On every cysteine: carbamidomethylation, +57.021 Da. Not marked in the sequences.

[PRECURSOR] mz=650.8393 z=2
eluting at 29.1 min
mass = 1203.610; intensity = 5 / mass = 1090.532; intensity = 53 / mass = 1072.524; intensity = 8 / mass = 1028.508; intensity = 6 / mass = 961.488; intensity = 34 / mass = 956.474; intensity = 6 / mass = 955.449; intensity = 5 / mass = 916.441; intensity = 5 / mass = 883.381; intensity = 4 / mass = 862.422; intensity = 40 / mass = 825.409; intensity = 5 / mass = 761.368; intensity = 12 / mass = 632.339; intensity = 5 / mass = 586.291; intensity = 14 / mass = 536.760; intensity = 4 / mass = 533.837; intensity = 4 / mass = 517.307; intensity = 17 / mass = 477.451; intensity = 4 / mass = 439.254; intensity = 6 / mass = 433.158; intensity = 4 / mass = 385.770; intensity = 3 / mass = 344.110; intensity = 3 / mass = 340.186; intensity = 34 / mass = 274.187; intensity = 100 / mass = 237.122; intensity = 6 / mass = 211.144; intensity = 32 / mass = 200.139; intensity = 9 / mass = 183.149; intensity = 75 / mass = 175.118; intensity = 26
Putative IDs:
* PIEVTEDKDVR, 99%
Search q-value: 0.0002
From protein: Complement C5 isoform X1 (c5, A0A1S3PRG9)
Protein positions: 1353-1363
Taxon: Salmo salar
Precursor neutral mass: 1299.664 Da
Stretches of unproven order: K8-D9
Annotated peaks: y1 +R at 175.12, y2 +V at 274.19, y4 +KD at 517.31, y5 +D at 632.34, y6 +E at 761.37, y7 +T at 862.42, y8 +V at 961.49, y9 +E at 1090.53, y10 +I at 1203.61, b2 +PI at 211.14, b3 +E at 340.19, b4 +V at 439.25, y9-18 at 1072.52, y9-18^2 at 536.76, a2 at 183.15

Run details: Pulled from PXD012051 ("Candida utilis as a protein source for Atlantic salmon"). The sample derives from Salmo salar. Sample details: material: blood plasma. Proteins were digested with trypsin. Measured on Q Exactive.